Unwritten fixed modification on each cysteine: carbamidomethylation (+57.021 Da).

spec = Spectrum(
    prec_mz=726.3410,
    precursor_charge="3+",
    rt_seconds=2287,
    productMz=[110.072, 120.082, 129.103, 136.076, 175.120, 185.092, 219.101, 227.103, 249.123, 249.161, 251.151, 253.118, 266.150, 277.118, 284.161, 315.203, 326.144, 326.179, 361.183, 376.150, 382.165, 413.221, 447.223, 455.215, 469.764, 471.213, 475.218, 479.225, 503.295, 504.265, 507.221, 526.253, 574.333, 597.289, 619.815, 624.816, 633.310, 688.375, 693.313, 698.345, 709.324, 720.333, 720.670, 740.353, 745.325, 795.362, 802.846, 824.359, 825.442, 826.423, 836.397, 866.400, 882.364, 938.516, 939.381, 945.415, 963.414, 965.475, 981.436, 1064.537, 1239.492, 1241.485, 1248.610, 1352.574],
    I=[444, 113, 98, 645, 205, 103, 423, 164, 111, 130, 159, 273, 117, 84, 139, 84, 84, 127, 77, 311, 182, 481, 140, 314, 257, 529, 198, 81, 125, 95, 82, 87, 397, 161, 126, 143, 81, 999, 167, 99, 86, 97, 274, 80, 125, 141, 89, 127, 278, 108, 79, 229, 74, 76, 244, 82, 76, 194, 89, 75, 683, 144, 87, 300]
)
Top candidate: EFFREDDGGADLHNATNLR
Probability: 99%
Theoretical neutral mass: 2175.9934 Da | Error: +3.6 ppm | Share of listed intensity explained: 47% | Cleavages seen: 11 of 18 | Taxon: Homo sapiens
Peak identities:
175.120 → y1
503.295 → y4
574.333 → y5
688.375 → y6
825.442 → y7
413.221 → y7²⁺
938.516 → y8
469.764 → y8²⁺
619.815 → y12²⁺
277.118 → b2
709.324 → b5
824.359 → b6
939.381 → b7
1239.492 → b11
1352.574 → b12
745.325 → b13²⁺
945.415 → b17²⁺
249.123 → a2
720.333 → prec-H2O³⁺
720.670 → prec-NH3³⁺
251.151 → LH internal
110.072 → immonium H
120.082 → immonium F

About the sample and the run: Species of origin: Homo sapiens. How were the ions fragmented? By HCD.